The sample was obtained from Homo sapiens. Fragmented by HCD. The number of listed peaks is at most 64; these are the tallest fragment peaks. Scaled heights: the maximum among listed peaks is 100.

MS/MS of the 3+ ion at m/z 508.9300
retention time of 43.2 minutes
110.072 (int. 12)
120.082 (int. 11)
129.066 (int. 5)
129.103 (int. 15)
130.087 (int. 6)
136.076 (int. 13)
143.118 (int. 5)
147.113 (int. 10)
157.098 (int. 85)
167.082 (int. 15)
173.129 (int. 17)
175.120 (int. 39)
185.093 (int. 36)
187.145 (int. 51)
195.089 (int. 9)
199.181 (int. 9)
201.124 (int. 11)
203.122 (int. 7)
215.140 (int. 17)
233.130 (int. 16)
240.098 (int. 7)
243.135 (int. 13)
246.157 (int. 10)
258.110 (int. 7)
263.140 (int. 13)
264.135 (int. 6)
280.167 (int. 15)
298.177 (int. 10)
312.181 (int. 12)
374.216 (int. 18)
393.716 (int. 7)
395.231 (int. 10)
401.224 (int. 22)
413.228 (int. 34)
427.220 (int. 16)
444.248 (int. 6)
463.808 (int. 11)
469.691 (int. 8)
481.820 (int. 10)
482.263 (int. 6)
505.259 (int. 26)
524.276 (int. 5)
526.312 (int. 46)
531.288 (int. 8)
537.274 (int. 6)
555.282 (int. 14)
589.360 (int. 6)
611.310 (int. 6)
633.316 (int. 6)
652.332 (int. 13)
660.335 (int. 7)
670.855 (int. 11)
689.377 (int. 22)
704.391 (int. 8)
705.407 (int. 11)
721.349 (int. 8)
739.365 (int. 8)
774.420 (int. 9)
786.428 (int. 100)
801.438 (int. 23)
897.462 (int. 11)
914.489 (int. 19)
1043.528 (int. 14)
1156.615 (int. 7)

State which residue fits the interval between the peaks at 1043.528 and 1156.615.
Observed difference: 113.087. Matching residue: leucine or isoleucine (L/I). Residue mass: 113.084.

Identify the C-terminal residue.
R, that is, arginine.

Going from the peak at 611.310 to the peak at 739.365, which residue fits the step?
A gap of 128.055 fits glutamine (Q), residue mass 128.059.

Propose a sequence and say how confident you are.
SPPSLEQPYLTHR
Est. probability: 0.90

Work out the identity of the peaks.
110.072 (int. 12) imm. H
120.082 (int. 11) none
129.066 (int. 5) none
129.103 (int. 15) none
130.087 (int. 6) none
136.076 (int. 13) imm. Y
143.118 (int. 5) none
147.113 (int. 10) none
157.098 (int. 85) a2
167.082 (int. 15) b2-H2O
173.129 (int. 17) int SL-CO
175.120 (int. 39) y1
185.093 (int. 36) b2
187.145 (int. 51) int LT-CO
195.089 (int. 9) none
199.181 (int. 9) none
201.124 (int. 11) int SL
203.122 (int. 7) none
215.140 (int. 17) int LT
233.130 (int. 16) none
240.098 (int. 7) int EQ-H2O
243.135 (int. 13) int LE
246.157 (int. 10) none
258.110 (int. 7) int EQ
263.140 (int. 13) none
264.135 (int. 6) b3-H2O
280.167 (int. 15) int PSL-H2O
298.177 (int. 10) int PSL
312.181 (int. 12) y2
374.216 (int. 18) none
393.716 (int. 7) y6(2+)
395.231 (int. 10) int PPSL
401.224 (int. 22) none
413.228 (int. 34) y3
427.220 (int. 16) int PSLE
444.248 (int. 6) none
463.808 (int. 11) none
469.691 (int. 8) none
481.820 (int. 10) none
482.263 (int. 6) b5
505.259 (int. 26) none
524.276 (int. 5) int PPSLE
526.312 (int. 46) y4
531.288 (int. 8) none
537.274 (int. 6) none
555.282 (int. 14) int PSLEQ
589.360 (int. 6) none
611.310 (int. 6) b6
633.316 (int. 6) none
652.332 (int. 13) int PPSLEQ
660.335 (int. 7) none
670.855 (int. 11) y11(2+)
689.377 (int. 22) y5
704.391 (int. 8) none
705.407 (int. 11) none
721.349 (int. 8) b7-H2O
739.365 (int. 8) b7
774.420 (int. 9) none
786.428 (int. 100) y6
801.438 (int. 23) none
897.462 (int. 11) y7-NH3
914.489 (int. 19) y7
1043.528 (int. 14) y8
1156.615 (int. 7) y9

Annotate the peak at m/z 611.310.
The ion observed at m/z 611.310 is b6. It represents the first 6 residues (SPPSLE), charge 1+.

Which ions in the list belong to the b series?
b2, b5, b6 and b7.